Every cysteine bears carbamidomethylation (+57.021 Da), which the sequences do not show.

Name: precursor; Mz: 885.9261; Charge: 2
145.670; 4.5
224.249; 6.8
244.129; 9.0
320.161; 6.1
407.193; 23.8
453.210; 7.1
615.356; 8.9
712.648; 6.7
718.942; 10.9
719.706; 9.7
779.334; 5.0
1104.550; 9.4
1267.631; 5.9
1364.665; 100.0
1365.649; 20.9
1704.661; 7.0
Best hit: DKYPYGYPGDQPSKR, 0.90
Monoisotopic mass: 1769.8373 Da | Share of listed intensity explained: 65% | Cleavages seen: 5 of 14 | Protein's organism: Sordaria macrospora | Measured neutral mass: 1769.838 Da | Stretches of unproven order: D1-K2, G6-D10, Q11-R15
What each peak is: 244.129 (b2); 407.193 (b3); 615.356 (y5); 1104.550 (y10); 1267.631 (y11); 1364.665 (y12)

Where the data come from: Sample from Sordaria macrospora. Sample conditions: material: mycelium; medium: biomalt maize medium (BMM), liquid; time: 3 days growth; extract: anti-TagRFP-T pulldown, in-gel tryptic digest. Peptides were produced with trypsin as the protease. Instrument = Q Exactive HF. Fragment peaks have been charge-reduced to 1+ wherever their charge could be determined.